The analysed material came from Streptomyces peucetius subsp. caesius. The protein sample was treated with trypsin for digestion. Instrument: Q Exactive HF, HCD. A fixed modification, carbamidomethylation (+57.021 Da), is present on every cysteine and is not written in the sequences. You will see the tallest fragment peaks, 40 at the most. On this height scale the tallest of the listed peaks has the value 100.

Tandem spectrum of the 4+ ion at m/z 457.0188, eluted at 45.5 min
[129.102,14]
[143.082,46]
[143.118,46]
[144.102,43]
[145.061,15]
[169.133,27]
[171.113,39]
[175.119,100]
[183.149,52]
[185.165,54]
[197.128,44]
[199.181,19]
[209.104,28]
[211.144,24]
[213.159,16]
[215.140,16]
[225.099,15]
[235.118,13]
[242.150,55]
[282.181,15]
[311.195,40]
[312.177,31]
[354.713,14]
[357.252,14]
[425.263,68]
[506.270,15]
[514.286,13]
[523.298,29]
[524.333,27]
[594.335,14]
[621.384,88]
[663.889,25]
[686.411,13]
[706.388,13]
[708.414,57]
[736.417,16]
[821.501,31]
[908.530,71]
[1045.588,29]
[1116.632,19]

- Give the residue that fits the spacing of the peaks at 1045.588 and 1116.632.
  Observed 71.044, residue mass 71.037, matched to alanine (A).

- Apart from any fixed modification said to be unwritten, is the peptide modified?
  None.

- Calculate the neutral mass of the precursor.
  (m/z − 1.00728) × 4 = 1824.046 Da.

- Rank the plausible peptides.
  AAVLGSPIAHSLSPVLHR (confidence 99%)

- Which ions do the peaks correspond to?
  b2 143.082
int. AV-28 143.118
int. GS 145.061
int. PV-28 169.133
int. AV 171.113
y1 175.119
int. PI-28 183.149
int. VL-28 185.165
int. PV 197.128
int. AH 209.104
int. PI 211.144
int. VL 213.159
int. HS 225.099
b3 242.150
int. PIA 282.181
y5^2+ 311.195
y2 312.177
y6^2+ 354.713
y3 425.263
int. PIAHS 506.270
y9^2+ 523.298
y4 524.333
y5 621.384
y12^2+ 663.889
y6 708.414
y7 821.501
y8 908.530
y9 1045.588
y10 1116.632

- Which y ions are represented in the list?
  y1, y2, y3, y4, y5, y6, y7, y8, y9, y10 and y12.